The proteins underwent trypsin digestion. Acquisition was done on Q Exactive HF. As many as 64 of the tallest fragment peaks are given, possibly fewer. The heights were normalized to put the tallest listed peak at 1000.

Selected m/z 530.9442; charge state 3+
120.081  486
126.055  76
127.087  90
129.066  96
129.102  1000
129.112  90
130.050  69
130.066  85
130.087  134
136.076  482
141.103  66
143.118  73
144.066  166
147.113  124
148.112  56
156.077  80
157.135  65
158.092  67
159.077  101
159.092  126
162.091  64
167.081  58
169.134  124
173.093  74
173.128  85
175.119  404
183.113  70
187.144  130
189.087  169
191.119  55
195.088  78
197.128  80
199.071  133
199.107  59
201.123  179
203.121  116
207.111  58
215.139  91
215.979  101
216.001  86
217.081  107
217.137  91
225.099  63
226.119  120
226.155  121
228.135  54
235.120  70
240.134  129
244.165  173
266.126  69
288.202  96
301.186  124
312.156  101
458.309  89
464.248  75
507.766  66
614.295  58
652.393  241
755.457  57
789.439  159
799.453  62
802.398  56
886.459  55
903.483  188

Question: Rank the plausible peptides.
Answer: DTIMVQNHGHAVLR, probability 99%

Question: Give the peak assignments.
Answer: 129.11 -> imm(R), 158.09 -> y(1)-NH3, 175.12 -> y(1), 189.09 -> a(2), 199.07 -> b(2)-H2O, 217.08 -> b(2), 266.13 -> int(GHA), 288.20 -> y(2), 312.16 -> b(3)-H2O, 458.31 -> y(4), 507.77 -> y(9)-NH3^2, 652.39 -> y(6), 789.44 -> y(7), 886.46 -> y(8)-NH3, 903.48 -> y(8)

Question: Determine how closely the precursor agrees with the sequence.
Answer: With a calculated m/z of 530.9438, the error comes to +0.7 ppm.